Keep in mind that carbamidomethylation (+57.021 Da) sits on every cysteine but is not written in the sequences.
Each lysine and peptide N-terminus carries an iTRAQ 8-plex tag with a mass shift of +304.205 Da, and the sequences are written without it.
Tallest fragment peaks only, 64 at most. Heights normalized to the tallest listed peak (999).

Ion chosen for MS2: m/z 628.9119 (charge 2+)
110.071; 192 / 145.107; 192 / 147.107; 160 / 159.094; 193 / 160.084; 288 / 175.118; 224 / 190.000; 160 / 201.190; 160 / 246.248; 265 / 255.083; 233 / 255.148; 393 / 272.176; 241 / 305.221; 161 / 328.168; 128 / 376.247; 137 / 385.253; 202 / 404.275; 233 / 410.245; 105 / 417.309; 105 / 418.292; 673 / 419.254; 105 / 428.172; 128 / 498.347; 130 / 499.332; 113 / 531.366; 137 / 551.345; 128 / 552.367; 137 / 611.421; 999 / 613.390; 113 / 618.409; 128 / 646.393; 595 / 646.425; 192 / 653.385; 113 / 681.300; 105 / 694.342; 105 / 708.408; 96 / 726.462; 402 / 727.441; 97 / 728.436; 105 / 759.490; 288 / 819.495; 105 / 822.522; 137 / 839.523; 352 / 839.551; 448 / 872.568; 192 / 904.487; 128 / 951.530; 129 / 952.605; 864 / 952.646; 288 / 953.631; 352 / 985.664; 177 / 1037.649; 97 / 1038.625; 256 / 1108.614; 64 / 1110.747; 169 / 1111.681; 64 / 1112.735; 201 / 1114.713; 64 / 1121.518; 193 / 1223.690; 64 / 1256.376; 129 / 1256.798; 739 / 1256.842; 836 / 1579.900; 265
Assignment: IIDLIIPR
Certainty: 99%
Modifications: only the fixed ones | Formula: C52[13C]7H105N14[15N]O14 | Calculated mass: 1255.8171 Da | Mass error: -6.2 ppm | Matched intensity: 30% | Backbone bonds with an ion: 7 of 7 | Protein match: Delta-1-pyrroline-5-carboxylate synthase (Aldh18a1, Q9Z110) | Location: 551-558 | Taxon: Mus musculus | Neutral mass: 1255.809 Da | Residues whose order the peaks leave open: none
Peak assignments:
175.118: y1
255.148: y2-17
272.176: y2
385.253: y3
418.292: b1
498.347: y4
611.421: y5
618.409: a3
726.462: y6
759.490: b4
822.522: y7-17
839.523: y7
872.568: b5
985.664: b6

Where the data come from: The analysed material came from Mus musculus. Digestion: trypsin. Measured on TripleTOF 5600.